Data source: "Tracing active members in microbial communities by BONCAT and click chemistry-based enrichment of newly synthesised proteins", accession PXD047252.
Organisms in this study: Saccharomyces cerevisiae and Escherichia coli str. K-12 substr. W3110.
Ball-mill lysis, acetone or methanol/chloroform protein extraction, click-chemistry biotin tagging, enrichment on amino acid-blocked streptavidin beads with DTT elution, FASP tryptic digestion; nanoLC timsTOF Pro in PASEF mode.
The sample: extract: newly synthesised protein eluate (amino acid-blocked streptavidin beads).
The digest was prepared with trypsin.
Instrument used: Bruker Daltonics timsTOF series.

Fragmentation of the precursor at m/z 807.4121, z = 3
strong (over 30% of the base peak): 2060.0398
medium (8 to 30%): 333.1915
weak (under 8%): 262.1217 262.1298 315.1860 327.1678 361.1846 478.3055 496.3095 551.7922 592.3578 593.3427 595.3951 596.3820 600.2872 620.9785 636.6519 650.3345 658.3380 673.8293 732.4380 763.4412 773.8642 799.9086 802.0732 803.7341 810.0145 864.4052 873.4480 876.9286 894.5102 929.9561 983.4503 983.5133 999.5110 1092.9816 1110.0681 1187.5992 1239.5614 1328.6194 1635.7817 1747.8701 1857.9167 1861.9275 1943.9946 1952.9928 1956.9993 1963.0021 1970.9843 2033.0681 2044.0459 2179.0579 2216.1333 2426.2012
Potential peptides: {"GFGVPTLIAVHPENDPKGEGMAIA": 0.90}
Modifications: none; Chemical formula: C108H170N28O33S; Calculated mass: 2419.2206 Da; Matched intensity: 63%; Bonds covered: 8 of 23; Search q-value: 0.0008; Source protein: Ketol-acid reductoisomerase (NADP(+)) (ilvC, P58256); Protein's organism: Escherichia coli; Specificity: one end was not made by the enzyme; Order taken from the database: G1-F2, A9-H11, P12-D15, P16-A24
Peak assignments: 2060.0398 y20 | 333.1915 a4 | 2216.1333 y22 | 873.4480 y9 | 1635.7817 y16 | 1963.0021 y19 | 1861.9275 y18 | 999.5110 b20-H2O++ | 361.1846 b4 | 262.1217 b3 | 496.3095 int. PTLIA | 773.8642 y15-H2O++ | 1328.6194 y13